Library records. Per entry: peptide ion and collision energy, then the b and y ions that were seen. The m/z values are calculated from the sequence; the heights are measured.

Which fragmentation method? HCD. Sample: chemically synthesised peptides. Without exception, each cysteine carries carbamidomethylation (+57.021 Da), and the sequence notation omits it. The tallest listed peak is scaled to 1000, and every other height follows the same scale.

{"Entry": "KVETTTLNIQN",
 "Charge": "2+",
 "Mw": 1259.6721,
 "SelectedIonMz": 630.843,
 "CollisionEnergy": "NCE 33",
 "peak_list": [[133.061,280,"y1"],[228.171,50,"b2"],[261.119,400,"y2"],[357.213,160,"b3"],[374.203,50,"y3"],[387.224,40,"b7²⁺"],[444.245,110,"b8²⁺"],[458.261,110,"b4"],[500.787,90,"b9²⁺"],[559.309,130,"b5"],[564.817,20,"b10²⁺"],[660.356,410,"b6"],[773.440,470,"b7"],[887.483,1000,"b8"],[1000.567,260,"b9"],[1128.626,30,"b10"],[1132.584,30,"y10"]]}

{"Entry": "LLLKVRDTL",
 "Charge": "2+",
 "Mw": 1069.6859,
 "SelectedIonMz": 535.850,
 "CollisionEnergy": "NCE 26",
 "peak_list": [[132.102,250,"y1"],[227.175,680,"b2"],[233.150,200,"y2"],[340.259,90,"b3"],[366.224,130,"y6²⁺"],[419.779,170,"b7²⁺"],[422.766,1000,"y7²⁺"],[468.354,20,"b4"],[470.303,150,"b8²⁺"],[479.308,760,"y8²⁺"],[504.278,130,"y4"],[567.423,30,"b5"],[603.346,500,"y5"],[731.441,650,"y6"],[838.551,70,"b7"],[844.525,900,"y7"],[957.609,80,"y8"]]}

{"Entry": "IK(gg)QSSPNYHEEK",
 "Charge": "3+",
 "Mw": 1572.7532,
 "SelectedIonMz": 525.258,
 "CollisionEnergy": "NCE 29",
 "peak_list": [[147.113,160,"y1"],[271.632,70,"y4²⁺"],[276.155,250,"y2"],[329.680,50,"b5²⁺"],[353.164,90,"y5²⁺"],[356.229,260,"b2"],[405.198,160,"y3"],[458.712,1000,"y7²⁺"],[484.288,170,"b3"],[502.228,140,"y8²⁺"],[542.257,490,"y4"],[545.744,160,"y9²⁺"],[571.320,130,"b4"],[585.289,80,"b9²⁺"],[609.773,350,"y10²⁺"],[649.810,150,"b10²⁺"],[658.352,320,"b5"],[705.320,400,"y5"],[714.331,120,"b11²⁺"],[730.842,620,"y11²⁺"],[819.363,280,"y6"],[869.448,110,"b7"],[916.416,730,"y7"],[1003.448,160,"y8"],[1090.480,140,"y9"]]}

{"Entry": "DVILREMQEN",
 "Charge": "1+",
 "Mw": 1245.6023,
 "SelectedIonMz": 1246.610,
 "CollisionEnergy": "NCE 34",
 "peak_list": [[133.061,60,"y1"],[215.103,360,"b2"],[262.103,30,"y2"],[328.187,660,"b3"],[390.162,60,"y3"],[441.271,180,"b4"],[521.202,30,"y4"],[597.372,330,"b5"],[650.245,30,"y5"],[726.414,180,"b6"],[806.346,70,"y6"],[857.455,100,"b7"],[919.430,60,"y7"],[985.514,120,"b8"],[1032.514,50,"y8"],[1114.556,1000,"b9"],[1131.583,850,"y9"]]}

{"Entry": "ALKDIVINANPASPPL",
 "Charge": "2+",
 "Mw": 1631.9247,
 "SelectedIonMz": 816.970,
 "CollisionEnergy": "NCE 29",
 "peak_list": [[229.155,220,"y2"],[326.207,1000,"y3"],[413.239,60,"y4"],[428.250,20,"b4"],[541.334,30,"b5"],[581.329,50,"y6"],[640.403,50,"b6"],[753.487,40,"b7"],[867.530,10,"b8"],[938.567,20,"b9"],[1052.610,50,"b10"],[1220.700,20,"b12"],[1307.732,80,"b13"]]}

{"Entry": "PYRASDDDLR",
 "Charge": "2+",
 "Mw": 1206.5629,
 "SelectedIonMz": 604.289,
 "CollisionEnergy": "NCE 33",
 "peak_list": [[175.119,140,"y1"],[261.123,30,"b2"],[288.203,1000,"y2"],[403.230,80,"y3"],[417.224,40,"b3"],[460.691,30,"b8²⁺"],[518.257,70,"y4"],[690.321,120,"b6"],[720.316,20,"y6"],[791.353,90,"y7"],[805.348,130,"b7"],[920.374,780,"b8"],[1033.458,40,"b9"]]}

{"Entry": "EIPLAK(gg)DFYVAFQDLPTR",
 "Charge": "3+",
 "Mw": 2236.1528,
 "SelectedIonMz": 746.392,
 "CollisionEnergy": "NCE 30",
 "peak_list": [[175.119,60,"y1"],[243.134,230,"b2"],[276.167,30,"y2"],[365.198,110,"y6²⁺"],[373.219,570,"y3"],[438.732,140,"y7²⁺"],[474.251,40,"y8²⁺"],[486.303,480,"y4"],[523.785,20,"y9²⁺"],[524.308,170,"b5"],[601.330,720,"y5"],[729.389,730,"y6"],[857.433,90,"y13²⁺"],[876.457,850,"y7"],[892.952,80,"y14²⁺"],[947.495,1000,"y8"],[949.494,490,"y15²⁺"],[998.020,700,"y16²⁺"],[1046.563,300,"y9"],[1191.604,20,"b9"],[1209.626,110,"y10"],[1356.695,60,"y11"],[1471.722,70,"y12"]]}

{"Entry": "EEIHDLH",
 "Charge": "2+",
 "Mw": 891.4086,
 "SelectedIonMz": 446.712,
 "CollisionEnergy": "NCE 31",
 "peak_list": [[156.077,1000,"y1"],[259.092,340,"b2"],[261.127,590,"y4²⁺"],[269.161,500,"y2"],[317.669,220,"y5²⁺"],[382.190,30,"y6²⁺"],[384.188,480,"y3"],[521.247,630,"y4"],[624.262,150,"b5"],[634.331,160,"y5"],[737.346,50,"b6"]]}

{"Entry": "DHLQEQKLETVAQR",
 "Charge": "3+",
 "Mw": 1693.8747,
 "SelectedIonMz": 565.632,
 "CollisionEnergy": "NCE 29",
 "peak_list": [[175.119,40,"y1"],[253.093,800,"b2"],[303.178,20,"y2"],[366.177,280,"b3"],[374.215,200,"y3"],[472.780,140,"y8²⁺"],[473.283,180,"y4"],[494.236,140,"b4"],[496.762,150,"b8²⁺"],[536.809,80,"y9²⁺"],[561.283,200,"b9²⁺"],[574.331,490,"y5"],[601.330,130,"y10²⁺"],[611.807,90,"b10²⁺"],[623.278,220,"b5"],[665.360,390,"y11²⁺"],[703.373,720,"y6"],[721.902,1000,"y12²⁺"],[751.337,280,"b6"],[816.457,470,"y7"],[879.432,170,"b7"]]}